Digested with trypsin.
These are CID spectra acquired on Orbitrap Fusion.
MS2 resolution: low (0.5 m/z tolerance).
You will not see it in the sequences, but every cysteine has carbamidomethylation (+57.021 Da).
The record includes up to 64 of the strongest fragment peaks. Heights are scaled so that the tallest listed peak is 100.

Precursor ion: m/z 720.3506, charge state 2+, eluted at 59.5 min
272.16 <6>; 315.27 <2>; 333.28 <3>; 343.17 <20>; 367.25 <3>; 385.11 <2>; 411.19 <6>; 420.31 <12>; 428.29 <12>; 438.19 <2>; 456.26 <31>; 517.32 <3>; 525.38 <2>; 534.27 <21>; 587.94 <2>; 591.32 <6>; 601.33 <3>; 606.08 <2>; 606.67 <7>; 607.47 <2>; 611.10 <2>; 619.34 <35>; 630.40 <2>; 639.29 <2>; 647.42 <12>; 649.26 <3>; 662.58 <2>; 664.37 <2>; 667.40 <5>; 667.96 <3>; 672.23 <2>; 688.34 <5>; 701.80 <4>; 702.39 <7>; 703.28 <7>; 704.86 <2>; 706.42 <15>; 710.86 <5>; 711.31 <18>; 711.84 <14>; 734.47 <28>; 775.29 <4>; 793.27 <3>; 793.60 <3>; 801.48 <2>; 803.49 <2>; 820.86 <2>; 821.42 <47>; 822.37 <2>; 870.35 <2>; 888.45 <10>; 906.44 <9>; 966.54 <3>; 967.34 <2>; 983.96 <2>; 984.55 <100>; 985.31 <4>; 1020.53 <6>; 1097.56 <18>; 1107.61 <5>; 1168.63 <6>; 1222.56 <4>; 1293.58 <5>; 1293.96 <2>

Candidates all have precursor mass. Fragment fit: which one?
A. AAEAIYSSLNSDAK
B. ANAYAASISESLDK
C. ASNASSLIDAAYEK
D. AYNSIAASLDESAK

The answer is A, AAEAIYSSLNSDAK. Looking at matched b and y ions, we get 23 for A, 5 for B, 1 for C and 5 for D.

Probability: 99%
Assignments: y3 (333.28), y4 (420.31), y5 (534.27), y6 (647.42), y7 (734.47), y8 (821.42), y8++ (411.19), y9 (984.55), y10 (1097.56), y11 (1168.63), y12++ (649.26), b3 (272.16), b4 (343.17), b5 (456.26), b6 (619.34), b7 (706.42), b8 (793.27), b9 (906.44), b10 (1020.53), b11 (1107.61), b12 (1222.56), b13 (1293.58), y5-NH3 (517.32), y6-NH3 (630.40), y8-H2O (803.49), y9-H2O (966.54), b5-H2O (438.19), b6-H2O (601.33), b7-H2O (688.34), b9-H2O (888.45), a5 (428.29), a6 (591.32), parent-H2O++ (711.31), y8 iso1 (822.37), y9-H2O iso1 (967.34)